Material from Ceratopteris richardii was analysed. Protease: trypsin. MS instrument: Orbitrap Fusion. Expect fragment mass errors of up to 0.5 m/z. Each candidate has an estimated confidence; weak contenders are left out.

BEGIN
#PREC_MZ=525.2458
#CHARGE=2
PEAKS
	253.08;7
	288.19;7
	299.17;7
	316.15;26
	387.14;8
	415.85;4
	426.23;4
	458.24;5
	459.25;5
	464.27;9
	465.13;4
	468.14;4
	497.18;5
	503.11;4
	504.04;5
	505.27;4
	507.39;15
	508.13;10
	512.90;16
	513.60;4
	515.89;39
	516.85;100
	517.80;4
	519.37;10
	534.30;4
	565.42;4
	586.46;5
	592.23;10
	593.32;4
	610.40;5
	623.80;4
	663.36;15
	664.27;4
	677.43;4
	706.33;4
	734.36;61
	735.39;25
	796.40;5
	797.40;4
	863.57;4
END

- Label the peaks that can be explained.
    464.27 y4
  592.23 y5 +Q
  663.36 y6 +A
  734.36 y7 +A
  863.57 y8 +E
  316.15 b2 +WE
  387.14 b3 +A
  458.24 b4 +A
  288.19 a2
  515.89 p-H2O++
  593.32 y5 isotope
  664.27 y6 isotope
  735.39 y7 isotope

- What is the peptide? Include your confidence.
  WEAAQTMGR
P(correct): 99%

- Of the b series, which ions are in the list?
  b2, b3 and b4.

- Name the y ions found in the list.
  y4, y5, y6, y7 and y8.

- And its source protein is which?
  Puromycin-sensitive aminopeptidase (KP509_03G019600, A0A8T2UXW5), residues 696 to 704.